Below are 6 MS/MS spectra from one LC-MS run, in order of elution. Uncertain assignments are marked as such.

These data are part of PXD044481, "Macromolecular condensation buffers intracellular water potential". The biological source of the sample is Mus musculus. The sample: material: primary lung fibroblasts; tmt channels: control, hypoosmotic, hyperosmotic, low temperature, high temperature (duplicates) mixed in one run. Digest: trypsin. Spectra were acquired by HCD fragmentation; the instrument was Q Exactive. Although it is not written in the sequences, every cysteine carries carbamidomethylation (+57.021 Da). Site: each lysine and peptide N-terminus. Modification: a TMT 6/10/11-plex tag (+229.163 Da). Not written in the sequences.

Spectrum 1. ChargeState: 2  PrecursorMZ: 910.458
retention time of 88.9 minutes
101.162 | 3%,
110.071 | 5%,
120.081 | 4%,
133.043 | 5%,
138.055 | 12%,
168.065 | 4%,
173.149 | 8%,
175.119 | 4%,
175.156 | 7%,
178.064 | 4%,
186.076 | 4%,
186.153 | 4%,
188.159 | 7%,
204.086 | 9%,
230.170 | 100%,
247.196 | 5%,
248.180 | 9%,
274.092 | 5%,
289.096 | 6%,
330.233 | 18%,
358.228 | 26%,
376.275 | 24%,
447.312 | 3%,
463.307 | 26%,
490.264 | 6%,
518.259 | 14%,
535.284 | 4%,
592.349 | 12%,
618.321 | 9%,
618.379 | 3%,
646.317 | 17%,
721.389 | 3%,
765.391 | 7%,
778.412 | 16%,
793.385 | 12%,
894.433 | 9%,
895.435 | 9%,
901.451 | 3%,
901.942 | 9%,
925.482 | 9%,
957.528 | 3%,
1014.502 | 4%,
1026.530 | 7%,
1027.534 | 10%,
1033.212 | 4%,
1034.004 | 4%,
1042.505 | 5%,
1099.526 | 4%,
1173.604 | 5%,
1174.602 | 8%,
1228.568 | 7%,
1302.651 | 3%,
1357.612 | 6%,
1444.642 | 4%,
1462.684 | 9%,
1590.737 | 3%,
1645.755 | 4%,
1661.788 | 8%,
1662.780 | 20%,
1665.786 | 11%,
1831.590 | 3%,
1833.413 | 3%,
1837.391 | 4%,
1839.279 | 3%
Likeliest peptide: QCQFTFGEESK isolated at M+1
Certainty: 99%
Calculated mass: 1817.9024 Da; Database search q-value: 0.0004; Stretches of unproven order: none
Assigned peaks: immonium F 120.081, immonium C(cam) 133.043, whole tag 230.170, a1 330.233, b1 358.228, y1 376.275, y2 463.307, a2 490.264, b2 518.259, y3 592.349, a3 618.321, b3 646.317, y4 721.389, a4 765.391, y5 778.412, b4 793.385, b5 894.433, b5+i 895.435, prec-17^2 901.451, y6 925.482, y7 1026.530, y7+i 1027.534, y8 1173.604, y8+i 1174.602

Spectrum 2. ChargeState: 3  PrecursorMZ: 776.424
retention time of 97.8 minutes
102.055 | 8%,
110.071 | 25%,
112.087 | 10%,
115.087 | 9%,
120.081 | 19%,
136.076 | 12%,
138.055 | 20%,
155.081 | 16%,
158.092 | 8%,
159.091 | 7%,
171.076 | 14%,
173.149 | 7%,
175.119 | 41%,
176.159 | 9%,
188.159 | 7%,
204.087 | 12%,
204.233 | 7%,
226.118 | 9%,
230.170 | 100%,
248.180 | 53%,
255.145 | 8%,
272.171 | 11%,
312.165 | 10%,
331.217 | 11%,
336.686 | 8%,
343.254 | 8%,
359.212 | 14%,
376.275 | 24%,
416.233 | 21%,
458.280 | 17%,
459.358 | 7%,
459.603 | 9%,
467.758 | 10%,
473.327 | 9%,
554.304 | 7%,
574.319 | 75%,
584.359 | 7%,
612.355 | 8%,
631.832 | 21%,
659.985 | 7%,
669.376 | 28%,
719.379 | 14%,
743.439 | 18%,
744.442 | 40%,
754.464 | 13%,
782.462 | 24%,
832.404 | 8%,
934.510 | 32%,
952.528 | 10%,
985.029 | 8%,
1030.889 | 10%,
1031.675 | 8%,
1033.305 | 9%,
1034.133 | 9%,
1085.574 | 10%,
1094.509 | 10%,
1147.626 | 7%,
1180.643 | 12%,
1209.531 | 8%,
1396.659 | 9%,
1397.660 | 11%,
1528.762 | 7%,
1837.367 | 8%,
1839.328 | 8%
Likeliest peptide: EGPVGLP[Oxidation]GIDGRP[Oxidation]GPIGPAGPR
Certainty: 70%
Assigned peaks: immonium E 102.055, immonium R-17 112.087, y1-17 158.092, y1 175.119, internal GPA 226.118, whole tag 230.170, y2-17 255.145, y2 272.171, y3-17 312.165, a1 331.217, b1 359.212, b2 416.233, y10^2 467.758, y6 554.304, y12^2 574.319, a4 584.359, b4 612.355, y13^2 631.832, b5 669.376, a6 754.464, b6 782.462, y10 934.510, b8 952.528, y21^2 985.029, y12 1147.626, b10 1180.643

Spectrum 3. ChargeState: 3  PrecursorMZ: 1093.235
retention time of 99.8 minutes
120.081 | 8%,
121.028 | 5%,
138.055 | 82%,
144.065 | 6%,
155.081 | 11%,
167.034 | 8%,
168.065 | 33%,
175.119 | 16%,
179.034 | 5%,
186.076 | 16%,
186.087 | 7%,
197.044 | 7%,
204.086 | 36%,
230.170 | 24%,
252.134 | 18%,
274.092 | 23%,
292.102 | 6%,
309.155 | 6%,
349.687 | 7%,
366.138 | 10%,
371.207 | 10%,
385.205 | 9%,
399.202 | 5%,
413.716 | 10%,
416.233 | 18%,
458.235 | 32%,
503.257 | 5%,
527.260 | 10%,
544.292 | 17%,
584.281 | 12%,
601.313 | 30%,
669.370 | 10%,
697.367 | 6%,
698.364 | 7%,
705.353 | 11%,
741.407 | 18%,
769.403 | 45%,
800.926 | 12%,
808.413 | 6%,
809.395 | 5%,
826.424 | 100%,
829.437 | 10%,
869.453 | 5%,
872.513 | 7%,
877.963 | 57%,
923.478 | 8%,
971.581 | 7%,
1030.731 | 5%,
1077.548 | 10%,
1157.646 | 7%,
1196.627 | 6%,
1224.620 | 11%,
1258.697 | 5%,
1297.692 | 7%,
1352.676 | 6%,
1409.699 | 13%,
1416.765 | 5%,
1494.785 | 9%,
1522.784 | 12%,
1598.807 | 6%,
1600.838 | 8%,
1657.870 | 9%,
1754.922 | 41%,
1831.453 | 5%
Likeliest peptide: GEQGPAGPPGFQGLPGPSGTTGEVGKPGER isolated at M+1
Certainty: 99%
Calculated mass: 3275.6940 Da; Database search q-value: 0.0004; Stretches of unproven order: G1-E2, P9-G10, P17-S18, G19-T20, G22-E23, G25-K26, P27-E29
Assigned peaks: immonium F 120.081, internal GP 155.081, y1 175.119, internal QG 186.087, whole tag 230.170, internal GPP 252.134, internal GPPG 309.155, internal PPGF 399.202, b2 416.233, y4 458.235, b3-17 527.260, b3 544.292, b4-17 584.281, b4 601.313, b5 698.364, a6 741.407, b6 769.403, y14^2 800.926, b7-18 808.413, b7-17 809.395, b7 826.424, y15^2 829.437, y16-17^2 869.453, y6 872.513, y16^2 877.963, b8 923.478, y7 971.581, b10 1077.548, y9 1157.646, a11 1196.627, b11 1224.620, y10 1258.697, b12 1352.676, b13 1409.699, y12 1416.765, a14 1494.785, b14 1522.784, y14 1600.838, y15 1657.870, y16 1754.922

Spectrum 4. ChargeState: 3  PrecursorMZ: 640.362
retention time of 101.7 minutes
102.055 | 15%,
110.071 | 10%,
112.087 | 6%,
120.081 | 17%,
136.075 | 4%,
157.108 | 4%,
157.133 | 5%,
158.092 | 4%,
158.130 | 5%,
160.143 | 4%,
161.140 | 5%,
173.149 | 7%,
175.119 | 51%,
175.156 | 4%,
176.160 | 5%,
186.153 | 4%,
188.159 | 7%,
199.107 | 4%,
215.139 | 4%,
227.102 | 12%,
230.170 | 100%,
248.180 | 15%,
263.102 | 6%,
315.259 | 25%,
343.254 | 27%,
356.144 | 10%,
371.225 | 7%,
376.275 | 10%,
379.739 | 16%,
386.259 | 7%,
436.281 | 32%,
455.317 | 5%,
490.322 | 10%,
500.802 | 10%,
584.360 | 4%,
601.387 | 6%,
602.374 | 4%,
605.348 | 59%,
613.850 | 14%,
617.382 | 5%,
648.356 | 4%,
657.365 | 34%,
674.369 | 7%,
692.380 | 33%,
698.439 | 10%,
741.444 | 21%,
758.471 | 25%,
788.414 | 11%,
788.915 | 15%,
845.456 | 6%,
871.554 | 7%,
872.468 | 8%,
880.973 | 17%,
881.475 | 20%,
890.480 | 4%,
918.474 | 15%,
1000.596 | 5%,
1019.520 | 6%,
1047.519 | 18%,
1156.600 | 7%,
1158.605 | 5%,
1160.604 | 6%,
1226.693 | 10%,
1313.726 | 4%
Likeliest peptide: IFDSPEELPKER isolated at M+1
Certainty: 99%
Calculated mass: 1917.0613 Da; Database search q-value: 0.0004; Stretches of unproven order: P5-E6, P9-E11
Assigned peaks: immonium E 102.055, immonium R-17 112.087, immonium F 120.081, y1-18 157.108, y1-17 158.092, y1 175.119, internal PE-28 199.107, internal PE 227.102, whole tag 230.170, internal FD 263.102, a1 315.259, b1 343.254, internal PEE 356.144, y4-17^2 371.225, y4^2 379.739, y5^2 436.281, internal PK 455.317, b2 490.322, y6^2 500.802, internal PKE 584.360, b3 605.348, y8^2 613.850, y9-18^2 648.356, y9^2 657.365, b4-18 674.369, b4 692.380, y4-17 741.444, y4 758.471, y11^2 788.414, y11^2+i 788.915, y5 871.554, a6 890.480, b6 918.474, y6 1000.596, a7 1019.520, b7 1047.519, b8 1160.604, y8 1226.693, y9 1313.726

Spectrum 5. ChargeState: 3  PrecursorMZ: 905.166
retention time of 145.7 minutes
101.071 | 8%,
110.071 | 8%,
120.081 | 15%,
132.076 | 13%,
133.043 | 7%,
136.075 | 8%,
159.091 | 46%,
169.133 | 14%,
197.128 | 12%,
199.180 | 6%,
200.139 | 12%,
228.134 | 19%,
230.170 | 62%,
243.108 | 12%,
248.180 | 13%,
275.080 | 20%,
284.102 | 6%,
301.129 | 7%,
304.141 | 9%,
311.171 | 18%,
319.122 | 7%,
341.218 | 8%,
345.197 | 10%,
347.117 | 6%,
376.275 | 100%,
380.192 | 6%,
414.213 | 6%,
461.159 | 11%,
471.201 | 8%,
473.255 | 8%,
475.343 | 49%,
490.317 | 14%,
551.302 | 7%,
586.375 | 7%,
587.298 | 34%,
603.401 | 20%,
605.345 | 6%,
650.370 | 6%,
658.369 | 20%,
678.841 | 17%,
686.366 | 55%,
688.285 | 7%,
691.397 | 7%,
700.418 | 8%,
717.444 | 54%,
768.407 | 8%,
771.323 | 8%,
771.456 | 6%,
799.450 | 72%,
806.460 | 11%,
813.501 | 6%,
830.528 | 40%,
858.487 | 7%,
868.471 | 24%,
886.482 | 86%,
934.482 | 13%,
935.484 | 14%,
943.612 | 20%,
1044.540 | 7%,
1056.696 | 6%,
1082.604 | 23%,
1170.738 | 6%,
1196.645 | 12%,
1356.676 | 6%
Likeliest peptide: DQNVLSPVNCWNLLLNQVK isolated at M+1
Certainty: 99%
Calculated mass: 2711.4835 Da; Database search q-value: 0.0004; Stretches of unproven order: P7-V8
Assigned peaks: immonium Q 101.071, immonium C(cam) 133.043, immonium W 159.091, internal PV-28 169.133, internal PV 197.128, internal NL-28 200.139, internal NL 228.134, whole tag 230.170, internal QN 243.108, internal NC 275.080, internal WN 301.129, internal PVN 311.171, internal CW-28 319.122, internal NLL 341.218, b1 345.197, internal CW 347.117, y1 376.275, internal WNL 414.213, internal NCW 461.159, internal PVNC 471.201, b2 473.255, y2 475.343, y3-17 586.375, b3 587.298, y3 603.401, a4 658.369, b4 686.366, y4-17 700.418, y4 717.444, internal PVNCWN 771.323, a5 771.456, b5 799.450, y5-17 813.501, y5 830.528, a6 858.487, b6-18 868.471, b6 886.482, y6 943.612, y7 1056.696, b8 1082.604, y8 1170.738, b9 1196.645, b10 1356.676

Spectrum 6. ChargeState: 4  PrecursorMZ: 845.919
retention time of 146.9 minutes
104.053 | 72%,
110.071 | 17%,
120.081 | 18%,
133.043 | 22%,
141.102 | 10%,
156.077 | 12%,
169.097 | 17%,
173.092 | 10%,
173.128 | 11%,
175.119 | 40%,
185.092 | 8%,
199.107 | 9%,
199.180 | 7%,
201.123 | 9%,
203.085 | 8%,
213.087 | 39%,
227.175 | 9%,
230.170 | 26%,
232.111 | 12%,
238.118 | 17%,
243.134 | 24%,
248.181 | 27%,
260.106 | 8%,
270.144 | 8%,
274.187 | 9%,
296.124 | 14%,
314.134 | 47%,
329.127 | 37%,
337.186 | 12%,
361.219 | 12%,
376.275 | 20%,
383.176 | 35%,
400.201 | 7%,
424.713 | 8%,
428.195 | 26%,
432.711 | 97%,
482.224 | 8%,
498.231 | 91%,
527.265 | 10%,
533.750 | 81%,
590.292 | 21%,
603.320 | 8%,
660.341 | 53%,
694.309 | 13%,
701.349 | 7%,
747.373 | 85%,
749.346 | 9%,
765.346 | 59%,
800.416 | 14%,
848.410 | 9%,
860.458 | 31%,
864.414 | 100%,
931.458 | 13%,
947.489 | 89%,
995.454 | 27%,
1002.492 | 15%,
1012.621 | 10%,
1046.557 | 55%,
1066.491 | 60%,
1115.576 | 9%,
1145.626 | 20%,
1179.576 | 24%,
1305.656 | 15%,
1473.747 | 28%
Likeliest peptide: MGM[Oxidation]EAVMALLEATPDTPACVVSLSGNQSVR isolated at M+1
Certainty: 50%
Not ruled out: M[Oxidation]GMEAVMALLEATPDTPACVVSLSGNQSVR isolated at M+1, 50%
Positional isomers that this scan does not fully resolve.
Assigned peaks, taking the likeliest candidate: immonium M 104.053, immonium C(cam) 133.043, internal PA-28 141.102, internal PA 169.097, internal AT 173.092, internal SL-28 173.128, y1 175.119, internal PD-28 185.092, internal TP 199.107, internal LL-28 199.180, internal SL 201.123, internal MA 203.085, internal PD 213.087, internal LL 227.175, whole tag 230.170, internal CV-28 232.111, internal LE 243.134, internal CV 260.106, internal ATP 270.144, y2 274.187, internal TPD-18 296.124, internal TPD 314.134, internal PAC 329.127, y3 361.219, internal PACV 428.195, internal PDTPA 482.224, internal PACVV 527.265, y5 603.320, y6 660.341, b4 694.309, b5-64 701.349, y7 747.373, b5 765.346, b6-64 800.416, y8 860.458, b6 864.414, b7-64 931.458, y9 947.489, b7 995.454, b8-64 1002.492, y10 1046.557, b8 1066.491, b9-64 1115.576, y11 1145.626, b9 1179.576, y12 1305.656, y14 1473.747